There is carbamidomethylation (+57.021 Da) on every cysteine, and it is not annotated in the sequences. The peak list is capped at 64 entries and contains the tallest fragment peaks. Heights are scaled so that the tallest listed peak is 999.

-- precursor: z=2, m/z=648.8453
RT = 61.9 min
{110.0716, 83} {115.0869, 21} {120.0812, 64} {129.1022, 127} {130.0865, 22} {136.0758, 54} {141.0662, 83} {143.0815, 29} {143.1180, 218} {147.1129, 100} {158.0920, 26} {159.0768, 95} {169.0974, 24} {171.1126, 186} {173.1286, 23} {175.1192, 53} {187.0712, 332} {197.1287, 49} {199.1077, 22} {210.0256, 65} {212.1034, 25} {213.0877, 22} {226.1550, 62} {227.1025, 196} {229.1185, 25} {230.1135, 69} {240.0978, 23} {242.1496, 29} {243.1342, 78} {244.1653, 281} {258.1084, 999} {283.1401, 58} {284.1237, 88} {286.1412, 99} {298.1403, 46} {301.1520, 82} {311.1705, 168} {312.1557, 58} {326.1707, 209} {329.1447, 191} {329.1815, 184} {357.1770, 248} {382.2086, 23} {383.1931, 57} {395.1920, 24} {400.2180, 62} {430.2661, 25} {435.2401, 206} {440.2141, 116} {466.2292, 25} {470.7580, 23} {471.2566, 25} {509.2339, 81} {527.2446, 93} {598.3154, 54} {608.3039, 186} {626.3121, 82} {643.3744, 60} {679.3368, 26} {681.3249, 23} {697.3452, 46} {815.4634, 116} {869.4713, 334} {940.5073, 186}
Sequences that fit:
* ADAVAPEVNSVPK, 99%
Chemical formula: C56H93N15O20
Theoretical neutral mass: 1295.6721 Da
Precursor mass error: +3.0 ppm
Backbone bonds with an ion: 8 of 12
Protein: Rhodanese domain-containing protein (LOC100810796, I1KHX0)
Protein's organism: Glycine max
Precursor neutral mass: 1295.676 Da
Annotation:
{110.0716, 83} [none] {115.0869, 21} [none] {120.0812, 64} [none] {129.1022, 127} [y1-18] {130.0865, 22} [y1-17] {136.0758, 54} [none] {141.0662, 83} [none] {143.0815, 29} [none] {143.1180, 218} [internal-AV-28] {147.1129, 100} [y1] {158.0920, 26} [none] {159.0768, 95} [a2] {169.0974, 24} [internal-AP] {171.1126, 186} [internal-AV] {173.1286, 23} [none] {175.1192, 53} [none] {187.0712, 332} [b2] {197.1287, 49} [internal-VP] {199.1077, 22} [internal-PE-28] {210.0256, 65} [none] {212.1034, 25} [none] {213.0877, 22} [none] {226.1550, 62} [y2-18] {227.1025, 196} [internal-PE] {229.1185, 25} [internal-EV] {230.1135, 69} [a3] {240.0978, 23} [b3-18] {242.1496, 29} [internal-AVA] {243.1342, 78} [none] {244.1653, 281} [y2] {258.1084, 999} [b3] {283.1401, 58} [internal-VNS-18] {284.1237, 88} [none] {286.1412, 99} [internal-DAV] {298.1403, 46} [internal-APE] {301.1520, 82} [internal-VNS] {311.1705, 168} [none] {312.1557, 58} [none] {326.1707, 209} [internal-PEV] {329.1447, 191} [none] {329.1815, 184} [a4] {357.1770, 248} [b4] {382.2086, 23} [none] {383.1931, 57} [none] {395.1920, 24} [none] {400.2180, 62} [internal-VNSV] {430.2661, 25} [y4] {435.2401, 206} [y8^2] {440.2141, 116} [internal-PEVN] {466.2292, 25} [none] {470.7580, 23} [y9^2] {471.2566, 25} [y9^2 iso1] {509.2339, 81} [none] {527.2446, 93} [internal-PEVNS] {598.3154, 54} [none] {608.3039, 186} [none] {626.3121, 82} [internal-PEVNSV] {643.3744, 60} [y6] {679.3368, 26} [none] {681.3249, 23} [none] {697.3452, 46} [none] {815.4634, 116} [none] {869.4713, 334} [y8] {940.5073, 186} [y9]

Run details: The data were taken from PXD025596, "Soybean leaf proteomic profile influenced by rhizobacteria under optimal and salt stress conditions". The biological source of the sample is Glycine max. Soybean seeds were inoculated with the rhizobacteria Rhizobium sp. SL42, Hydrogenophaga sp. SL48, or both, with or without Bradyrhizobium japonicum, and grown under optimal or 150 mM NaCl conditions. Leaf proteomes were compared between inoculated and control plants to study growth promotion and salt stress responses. Sample details: material: leaf; setting: growth chamber, vermiculite; time: 28 days after planting. Cleaved with trypsin. Tandem mass spectra were obtained on Q Exactive HF.